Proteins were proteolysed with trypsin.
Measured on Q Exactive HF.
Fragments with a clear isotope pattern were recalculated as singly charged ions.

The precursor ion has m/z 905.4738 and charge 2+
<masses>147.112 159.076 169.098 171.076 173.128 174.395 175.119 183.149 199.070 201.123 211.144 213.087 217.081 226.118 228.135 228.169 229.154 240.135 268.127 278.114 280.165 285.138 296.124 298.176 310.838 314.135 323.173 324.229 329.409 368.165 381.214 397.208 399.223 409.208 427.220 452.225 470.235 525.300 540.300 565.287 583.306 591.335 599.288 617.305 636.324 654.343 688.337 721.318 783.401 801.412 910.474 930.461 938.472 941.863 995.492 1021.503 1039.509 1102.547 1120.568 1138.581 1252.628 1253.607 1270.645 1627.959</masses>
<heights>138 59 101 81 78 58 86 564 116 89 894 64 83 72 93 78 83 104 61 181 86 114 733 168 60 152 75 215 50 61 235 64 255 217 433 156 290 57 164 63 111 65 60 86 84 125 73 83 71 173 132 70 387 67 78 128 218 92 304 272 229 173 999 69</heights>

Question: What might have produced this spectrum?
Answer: ESPLLPAATELAFHTVN (confident)

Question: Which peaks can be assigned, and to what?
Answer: 169.098: int PA | 173.128: int TV-CO | 183.149: int PL-CO | 199.070: b2-H2O | 201.123: int TV | 211.144: int PL | 217.081: b2 | 240.135: int PAA | 280.165: int SPL-H2O | 296.124: b3-H2O | 298.176: int SPL | 314.135: b3 | 324.229: int PLL | 399.223: a4 | 409.208: b4-H2O | 427.220: b4 | 452.225: y4-H2O | 470.235: y4 | 540.300: b5 | 583.306: int PAATEL | 599.288: y5-H2O | 617.305: y5 | 688.337: y6 | 783.401: y7-H2O | 801.412: y7 | 930.461: y8 | 1102.547: y10 | 1252.628: y12-H2O | 1253.607: y12-NH3 | 1270.645: y12

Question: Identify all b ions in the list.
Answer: b2, b3, b4 and b5.

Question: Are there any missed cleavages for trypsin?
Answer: No missed cleavages.

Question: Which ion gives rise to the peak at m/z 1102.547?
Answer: At m/z 1102.547 the ion is y10, which denotes the last 10 residues (ATELAFHTVN), charge 1+.